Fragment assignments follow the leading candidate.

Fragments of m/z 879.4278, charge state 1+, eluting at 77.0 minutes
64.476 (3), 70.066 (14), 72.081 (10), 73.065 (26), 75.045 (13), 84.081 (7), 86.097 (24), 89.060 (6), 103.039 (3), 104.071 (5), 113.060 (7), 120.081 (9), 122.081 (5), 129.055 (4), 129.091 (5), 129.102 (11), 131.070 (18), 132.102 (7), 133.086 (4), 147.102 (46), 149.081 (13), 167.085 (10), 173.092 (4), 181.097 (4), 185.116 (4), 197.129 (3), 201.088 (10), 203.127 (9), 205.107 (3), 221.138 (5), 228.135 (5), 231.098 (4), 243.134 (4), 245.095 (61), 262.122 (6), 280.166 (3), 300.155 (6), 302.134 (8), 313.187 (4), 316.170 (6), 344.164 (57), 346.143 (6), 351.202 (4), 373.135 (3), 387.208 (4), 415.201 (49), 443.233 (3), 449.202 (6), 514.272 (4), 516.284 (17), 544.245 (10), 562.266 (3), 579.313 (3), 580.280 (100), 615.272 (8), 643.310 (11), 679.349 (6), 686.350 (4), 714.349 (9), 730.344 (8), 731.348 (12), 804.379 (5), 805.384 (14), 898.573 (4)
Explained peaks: 580.280: y5, 679.349: y6, 201.088: b2, 300.155: b3, 544.245: b5, 643.310: b6, 714.349: b7, 516.284: y5-CH4SO, 579.313: b6-CH4SO, 173.092: a2, 686.350: a7, 344.164: int(VPM(+15.99)), 415.201: int(PM(+15.99)VA), 443.233: int(VPM(+15.99)V), 70.066: imm(P), 72.081: imm(V), 120.081: imm(F)
Sequences that fit:
  AEVPM(+15.99)VAF - confident, 99%
PTMs: oxidation on M5
Elemental formula: C40H62N8O12S
Error: -0.3 ppm
Explained intensity: 43%
Cleavages seen: 5 of 7
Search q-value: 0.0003
Protein: Patatin-like phospholipase domain-containing protein 6 (PNPLA6, Q8IY17)
Location: 792-799
Neutral mass: 878.421 Da

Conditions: Sample organism: Homo sapiens. Experimental condition: strain: HMy2.C1R transfected with HLA-B*40:02; material: B lymphoblastoid cells; extract: HLA class I-bound peptides (W6/32 immunoaffinity, acid elution). Undigested sample; no protease applied. Which instrument and fragmentation? Q Exactive and HCD.